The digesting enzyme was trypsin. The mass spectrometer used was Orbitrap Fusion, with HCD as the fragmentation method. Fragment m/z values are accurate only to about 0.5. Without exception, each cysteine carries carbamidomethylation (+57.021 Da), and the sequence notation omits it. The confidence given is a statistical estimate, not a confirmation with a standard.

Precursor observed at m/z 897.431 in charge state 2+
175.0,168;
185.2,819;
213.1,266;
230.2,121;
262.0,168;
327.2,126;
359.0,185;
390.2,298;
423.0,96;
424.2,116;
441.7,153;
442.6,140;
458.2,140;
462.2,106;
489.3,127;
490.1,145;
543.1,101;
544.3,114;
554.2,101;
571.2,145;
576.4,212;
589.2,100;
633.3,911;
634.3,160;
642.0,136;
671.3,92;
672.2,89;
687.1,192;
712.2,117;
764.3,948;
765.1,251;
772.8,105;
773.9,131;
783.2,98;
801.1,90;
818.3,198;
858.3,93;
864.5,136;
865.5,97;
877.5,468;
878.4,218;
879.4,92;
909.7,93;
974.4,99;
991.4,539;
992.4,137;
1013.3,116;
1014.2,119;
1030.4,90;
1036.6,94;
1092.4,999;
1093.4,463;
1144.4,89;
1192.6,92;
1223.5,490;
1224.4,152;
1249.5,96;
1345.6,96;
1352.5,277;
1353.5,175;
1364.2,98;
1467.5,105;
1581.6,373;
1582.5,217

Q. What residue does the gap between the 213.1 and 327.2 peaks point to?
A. Subtraction gives 114.1, which matches the residue mass of asparagine (N) (114.0).

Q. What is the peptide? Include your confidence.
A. IVNDEMTNLMGSVQSR
Chance of being right: 0.99
Could also be: nothing close

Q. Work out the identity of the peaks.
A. 175.0: y1; 185.2: a2; 213.1: b2; 262.0: y2; 327.2: b3; 390.2: y3; 424.2: b4-18; 489.3: y4; 543.1: a5; 554.2: b5-17; 571.2: b5; 576.4: y5; 633.3: y6; 634.3: y6 13C; 764.3: y7; 877.5: y8; 878.4: y8 13C; 974.4: y9-17; 991.4: y9; 992.4: y9 13C; 1013.3: b9-17; 1030.4: b9; 1092.4: y10; 1093.4: y10 13C; 1144.4: b10-17; 1223.5: y11; 1224.4: y11 13C; 1352.5: y12; 1353.5: y12 13C; 1467.5: y13; 1581.6: y14; 1582.5: y14 13C